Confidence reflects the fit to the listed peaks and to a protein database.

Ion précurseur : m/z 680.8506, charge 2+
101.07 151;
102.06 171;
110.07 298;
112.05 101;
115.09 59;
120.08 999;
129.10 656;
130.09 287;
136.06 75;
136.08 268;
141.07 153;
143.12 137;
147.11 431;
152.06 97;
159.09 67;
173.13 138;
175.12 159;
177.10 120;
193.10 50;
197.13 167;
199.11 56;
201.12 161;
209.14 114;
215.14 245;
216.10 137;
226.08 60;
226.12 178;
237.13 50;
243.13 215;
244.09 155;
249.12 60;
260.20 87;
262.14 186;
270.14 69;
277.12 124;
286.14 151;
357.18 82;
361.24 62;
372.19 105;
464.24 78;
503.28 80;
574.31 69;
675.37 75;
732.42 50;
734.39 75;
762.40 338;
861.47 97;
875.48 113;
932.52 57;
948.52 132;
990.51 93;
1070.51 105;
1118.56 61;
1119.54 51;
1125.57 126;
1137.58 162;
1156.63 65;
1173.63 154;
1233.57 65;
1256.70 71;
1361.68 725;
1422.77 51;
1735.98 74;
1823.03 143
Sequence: LENELSTALQDK 99%
Modifications: none; Chemical formula: C57H97N15O23; Mass error: -1.1 ppm; Intensity explained: 32%; Bond coverage: 8 of 11; Taxon: Mus musculus
Assigned peaks:
  101.07 imm. Q
  102.06 imm. E
  129.10 y1-H2O
  130.09 y1-NH3
  147.11 y1
  215.14 a2
  243.13 b2
  262.14 y2
  357.18 b3
  372.19 y3-H2O
  503.28 y4
  675.37 y6
  762.40 y7
  875.48 y8
  1118.56 y10

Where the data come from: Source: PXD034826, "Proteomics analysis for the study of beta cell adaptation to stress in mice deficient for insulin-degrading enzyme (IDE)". The biological material was derived from Mus musculus. The sample: strain: NOD; material: pancreatic islets. Proteins were cut into peptides with trypsin. The experiment used timsTOF as its mass spectrometer. Where isotope peaks gave a fragment's charge, it was converted to its singly charged m/z.